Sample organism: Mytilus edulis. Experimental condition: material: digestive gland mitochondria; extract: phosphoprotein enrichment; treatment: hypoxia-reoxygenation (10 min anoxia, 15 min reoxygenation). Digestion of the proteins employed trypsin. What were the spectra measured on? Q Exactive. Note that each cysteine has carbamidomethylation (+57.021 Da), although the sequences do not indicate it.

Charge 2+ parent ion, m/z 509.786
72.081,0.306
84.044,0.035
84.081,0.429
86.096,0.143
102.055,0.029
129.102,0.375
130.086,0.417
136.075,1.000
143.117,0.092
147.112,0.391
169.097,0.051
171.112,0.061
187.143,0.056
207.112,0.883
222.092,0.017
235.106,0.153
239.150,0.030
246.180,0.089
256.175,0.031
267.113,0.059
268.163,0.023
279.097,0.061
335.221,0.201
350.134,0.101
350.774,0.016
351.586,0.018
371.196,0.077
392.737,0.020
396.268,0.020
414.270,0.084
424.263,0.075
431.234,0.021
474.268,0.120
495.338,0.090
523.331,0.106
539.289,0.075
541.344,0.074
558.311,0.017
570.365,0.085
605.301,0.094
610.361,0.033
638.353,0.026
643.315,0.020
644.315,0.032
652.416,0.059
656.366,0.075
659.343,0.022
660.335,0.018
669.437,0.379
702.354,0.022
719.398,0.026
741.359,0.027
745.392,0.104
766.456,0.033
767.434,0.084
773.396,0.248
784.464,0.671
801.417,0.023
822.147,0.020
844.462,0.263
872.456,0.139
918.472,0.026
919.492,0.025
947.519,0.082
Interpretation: AYDVRPAVK, near certain, 99%
Mods: none
Chemical formula: C46H75N13O13
Calculated monoisotopic mass: 1017.5607 Da
Intensity explained: 85%
Cleavages seen: 8 of 8
Protein match: proton-translocating NAD(P)(+) transhydrogenase (MEDL_67660, A0A8S3VMN0)
Observed mass: 1017.557 Da
Assignments: 72.081 [immonium V] | 84.081 [immonium K-NH3] | 129.102 [y1-H2O+] | 130.086 [y1-NH3+] | 136.075 [immonium Y] | 143.117 [int AV-CO] | 147.112 [y1+] | 169.097 [int PA] | 171.112 [int AV] | 207.112 [a2+] | 235.106 [b2+] | 246.180 [y2+] | 256.175 [int VR] | 268.163 [int PAV] | 279.097 [int YD] | 335.221 [y6++] | 350.134 [b3+] | 392.737 [y7++] | 414.270 [y4+] | 424.263 [int VRPA] | 474.268 [y8++] | 570.365 [y5+] | 605.301 [b5+] | 652.416 [y6-NH3+] | 669.437 [y6+] | 702.354 [b6+] | 745.392 [a7+] | 766.456 [y7-H2O+] | 767.434 [y7-NH3+] | 773.396 [b7+] | 784.464 [y7+] | 844.462 [a8+] | 872.456 [b8+] | 947.519 [y8+]